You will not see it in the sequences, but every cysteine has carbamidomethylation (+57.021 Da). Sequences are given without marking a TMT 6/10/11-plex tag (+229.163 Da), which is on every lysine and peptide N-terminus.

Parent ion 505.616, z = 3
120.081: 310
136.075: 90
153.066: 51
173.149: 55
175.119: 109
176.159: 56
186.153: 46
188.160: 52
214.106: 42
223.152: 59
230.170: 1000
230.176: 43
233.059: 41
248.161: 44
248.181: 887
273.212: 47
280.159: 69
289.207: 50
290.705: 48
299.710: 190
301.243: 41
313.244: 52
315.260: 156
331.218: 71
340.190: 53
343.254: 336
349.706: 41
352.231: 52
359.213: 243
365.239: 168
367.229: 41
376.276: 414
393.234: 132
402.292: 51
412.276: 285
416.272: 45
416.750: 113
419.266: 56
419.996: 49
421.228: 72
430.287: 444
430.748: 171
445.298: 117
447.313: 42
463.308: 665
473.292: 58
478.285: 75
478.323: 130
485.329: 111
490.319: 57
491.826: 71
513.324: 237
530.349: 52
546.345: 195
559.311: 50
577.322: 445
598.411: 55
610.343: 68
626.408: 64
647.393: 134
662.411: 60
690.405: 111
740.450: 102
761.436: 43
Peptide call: LSM[Oxidation]INTM[Oxidation]SK 0.99
Mods: oxidation on M3 and oxidation on M7; Intensity explained: 54%; Cleavages seen: 7 of 8; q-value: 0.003; Protein match: Endophilin-A1 (Sh3gl2, O35179); Location: 68-76
Assignments:
120.081: 310 "?"
136.075: 90 "?"
153.066: 51 "?"
173.149: 55 "?"
175.119: 109 "?"
176.159: 56 "?"
186.153: 46 "?"
188.160: 52 "?"
214.106: 42 "?"
223.152: 59 "y2-H2O^2"
230.170: 1000 "intact tag"
230.176: 43 "?"
233.059: 41 "?"
248.161: 44 "?"
248.181: 887 "?"
273.212: 47 "?"
280.159: 69 "?"
289.207: 50 "?"
290.705: 48 "?"
299.710: 190 "?"
301.243: 41 "?"
313.244: 52 "?"
315.260: 156 "a1"
331.218: 71 "?"
340.190: 53 "?"
343.254: 336 "b1"
349.706: 41 "?"
352.231: 52 "?"
359.213: 243 "?"
365.239: 168 "?"
367.229: 41 "?"
376.276: 414 "y1"
393.234: 132 "?"
402.292: 51 "a2"
412.276: 285 "b2-H2O"
416.272: 45 "?"
416.750: 113 "?"
419.266: 56 "?"
419.996: 49 "?"
421.228: 72 "?"
430.287: 444 "b2"
430.748: 171 "?"
445.298: 117 "y2-H2O"
447.313: 42 "?"
463.308: 665 "y2"
473.292: 58 "?"
478.285: 75 "?"
478.323: 130 "?"
485.329: 111 "?"
490.319: 57 "?"
491.826: 71 "?"
513.324: 237 "b3-CH4SO"
530.349: 52 "?"
546.345: 195 "y3-CH4SO"
559.311: 50 "b3-H2O"
577.322: 445 "b3"
598.411: 55 "?"
610.343: 68 "y3"
626.408: 64 "b4-CH4SO"
647.393: 134 "y4-CH4SO"
662.411: 60 "a4"
690.405: 111 "b4"
740.450: 102 "b5-CH4SO"
761.436: 43 "y5-CH4SO"

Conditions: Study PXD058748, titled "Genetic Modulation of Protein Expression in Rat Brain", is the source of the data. Derived from Rattus norvegicus. Sample details: material: whole brain. Enzymatic digestion was performed using trypsin. MS2 spectra: HCD, acquired on Orbitrap Fusion.